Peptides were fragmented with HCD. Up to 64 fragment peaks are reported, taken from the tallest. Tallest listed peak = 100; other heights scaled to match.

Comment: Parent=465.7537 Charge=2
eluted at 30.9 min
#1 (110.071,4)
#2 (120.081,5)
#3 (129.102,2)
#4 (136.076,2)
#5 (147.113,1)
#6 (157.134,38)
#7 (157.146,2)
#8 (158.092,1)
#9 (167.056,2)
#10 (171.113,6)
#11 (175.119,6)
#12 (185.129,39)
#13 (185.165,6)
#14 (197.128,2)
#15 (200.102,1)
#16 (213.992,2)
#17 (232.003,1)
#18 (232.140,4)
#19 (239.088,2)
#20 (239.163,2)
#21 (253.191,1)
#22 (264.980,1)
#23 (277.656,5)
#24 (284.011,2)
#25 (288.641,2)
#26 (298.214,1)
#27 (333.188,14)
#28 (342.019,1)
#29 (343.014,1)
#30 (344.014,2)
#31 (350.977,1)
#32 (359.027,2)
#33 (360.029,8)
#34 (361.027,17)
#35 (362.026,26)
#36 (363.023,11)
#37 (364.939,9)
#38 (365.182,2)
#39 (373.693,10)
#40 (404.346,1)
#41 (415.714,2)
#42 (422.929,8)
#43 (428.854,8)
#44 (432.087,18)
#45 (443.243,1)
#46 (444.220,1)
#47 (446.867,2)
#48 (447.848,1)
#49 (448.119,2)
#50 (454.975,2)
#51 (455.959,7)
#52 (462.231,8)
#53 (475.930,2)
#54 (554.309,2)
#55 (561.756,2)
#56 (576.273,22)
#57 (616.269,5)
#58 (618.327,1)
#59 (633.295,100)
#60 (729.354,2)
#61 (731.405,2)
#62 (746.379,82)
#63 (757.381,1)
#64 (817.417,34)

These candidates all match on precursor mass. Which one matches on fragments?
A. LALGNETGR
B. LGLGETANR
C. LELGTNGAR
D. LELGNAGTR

The answer is A. Series b and y, matched ions: 12 for A, 3 for B, 2 for C and 3 for D.

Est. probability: 99%
Annotated peaks:
175.119 → y1
232.140 → y2
333.188 → y3
462.231 → y4
576.273 → y5
288.641 → y5^2+
633.295 → y6
746.379 → y7
373.693 → y7^2+
817.417 → y8
185.129 → b2
298.214 → b3
158.092 → y1-NH3
444.220 → y4-H2O
616.269 → y6-NH3
729.354 → y7-NH3
365.182 → y7-NH3^2+
157.134 → a2
171.113 → internal LG